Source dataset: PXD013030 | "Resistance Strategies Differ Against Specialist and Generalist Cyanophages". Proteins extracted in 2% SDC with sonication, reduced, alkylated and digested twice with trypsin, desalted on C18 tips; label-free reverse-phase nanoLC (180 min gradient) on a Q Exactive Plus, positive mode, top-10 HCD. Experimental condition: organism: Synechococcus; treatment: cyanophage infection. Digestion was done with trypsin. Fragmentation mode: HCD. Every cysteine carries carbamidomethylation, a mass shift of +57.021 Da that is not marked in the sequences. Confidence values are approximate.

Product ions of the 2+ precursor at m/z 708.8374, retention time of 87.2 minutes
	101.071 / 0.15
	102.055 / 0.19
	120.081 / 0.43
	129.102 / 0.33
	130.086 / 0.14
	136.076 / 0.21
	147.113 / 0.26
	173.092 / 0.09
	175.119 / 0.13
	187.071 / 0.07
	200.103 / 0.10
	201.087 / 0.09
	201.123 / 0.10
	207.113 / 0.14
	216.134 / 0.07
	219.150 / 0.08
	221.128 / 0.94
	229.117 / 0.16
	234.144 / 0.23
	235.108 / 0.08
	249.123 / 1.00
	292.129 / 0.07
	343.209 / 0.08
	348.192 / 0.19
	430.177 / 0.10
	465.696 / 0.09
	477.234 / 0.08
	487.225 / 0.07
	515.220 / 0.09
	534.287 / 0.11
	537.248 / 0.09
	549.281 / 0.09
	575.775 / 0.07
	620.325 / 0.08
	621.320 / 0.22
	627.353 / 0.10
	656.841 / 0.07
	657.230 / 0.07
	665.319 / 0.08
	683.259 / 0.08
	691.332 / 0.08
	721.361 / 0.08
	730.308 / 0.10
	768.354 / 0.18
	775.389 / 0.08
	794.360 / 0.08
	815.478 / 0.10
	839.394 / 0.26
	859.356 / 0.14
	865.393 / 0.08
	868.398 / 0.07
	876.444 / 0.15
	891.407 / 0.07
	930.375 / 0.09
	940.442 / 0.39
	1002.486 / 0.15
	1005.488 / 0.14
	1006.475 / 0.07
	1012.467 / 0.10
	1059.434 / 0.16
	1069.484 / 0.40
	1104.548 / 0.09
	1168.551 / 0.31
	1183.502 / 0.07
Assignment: TFVETAM[Oxidation]SSGGSVK
Estimated probability: 0.98
Formula: C59H97N15O23S; Mass error: +0.0 ppm; Backbone bonds with an ion: 8 of 13; Residues whose order the peaks leave open: T1-F2, S9-V13
Fragment matches: y1 (147.113), y6 (534.287), y7 (621.320), y8 (768.354), y9 (839.394), y10 (940.442), y11 (1069.484), y12 (1168.551), b2 (249.123), b3 (348.192), b4 (477.234), y1-H2O (129.102), y1-NH3 (130.086), y9-CH4SO (775.389), y10-CH4SO (876.444), y11-CH4SO (1005.488), y12-CH4SO (1104.548), y12-H2O++ (575.775), a2 (221.128), int(TA) (173.092), int(VE-CO) (201.123), int(VE) (229.117), imm E (102.055), imm F (120.081)